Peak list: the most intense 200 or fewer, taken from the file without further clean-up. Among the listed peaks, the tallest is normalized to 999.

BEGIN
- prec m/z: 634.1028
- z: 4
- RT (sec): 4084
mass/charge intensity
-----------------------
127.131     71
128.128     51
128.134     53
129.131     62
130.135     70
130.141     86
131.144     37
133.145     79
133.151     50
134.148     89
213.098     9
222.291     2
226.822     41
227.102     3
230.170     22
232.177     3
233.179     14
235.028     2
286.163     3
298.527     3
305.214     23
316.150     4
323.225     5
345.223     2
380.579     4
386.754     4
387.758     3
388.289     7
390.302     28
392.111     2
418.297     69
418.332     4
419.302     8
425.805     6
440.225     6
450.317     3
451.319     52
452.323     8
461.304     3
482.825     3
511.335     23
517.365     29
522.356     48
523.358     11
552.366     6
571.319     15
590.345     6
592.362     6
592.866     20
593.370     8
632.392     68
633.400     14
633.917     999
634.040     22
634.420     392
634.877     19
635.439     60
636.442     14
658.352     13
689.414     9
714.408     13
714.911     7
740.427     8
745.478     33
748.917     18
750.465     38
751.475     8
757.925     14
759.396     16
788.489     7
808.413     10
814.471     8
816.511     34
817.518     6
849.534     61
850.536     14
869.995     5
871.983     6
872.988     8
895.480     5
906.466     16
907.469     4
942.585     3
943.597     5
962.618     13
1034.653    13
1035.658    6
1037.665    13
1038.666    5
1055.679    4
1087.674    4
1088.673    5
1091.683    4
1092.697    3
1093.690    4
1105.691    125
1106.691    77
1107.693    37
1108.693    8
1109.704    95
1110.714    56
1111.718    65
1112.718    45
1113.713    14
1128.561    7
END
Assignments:
127.131: reporter ion
128.128: reporter ion
128.134: reporter ion
129.131: reporter ion
130.135: reporter ion
130.141: reporter ion
131.144: reporter ion
133.145: reporter ion
133.151: reporter ion
134.148: reporter ion
286.163: y5^2
305.214: intact tag
316.150: DSL internal
345.223: y3
390.302: a1
418.297: b1
419.302: b1 iso1
425.805: b2^2
482.825: b3^2
511.335: b4^2
571.319: y5
592.866: b5^2
593.370: b5^2 iso1
658.352: y6
714.408: b7^2
714.911: b7^2 iso1
748.917: b8-H2O^2
757.925: b8^2
759.396: y7
814.471: b9^2
906.466: y8
907.469: y8 iso1
ID: [TMTpro]-LK[TMTpro]NGYQDSLFTSPEVAR (0.99)
Mods: a TMTpro tag on the N-terminus and a TMTpro tag on K2
Molecular formula: C101[13C]14H183N25[15N]4O34
Precursor error: -0.5 ppm
Observed mass: 2532.382 Da
Stretches of unproven order: Q6-D7, P13-E14, V15-R17

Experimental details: Cleaved with trypsin. MS used: Orbitrap Fusion Lumos.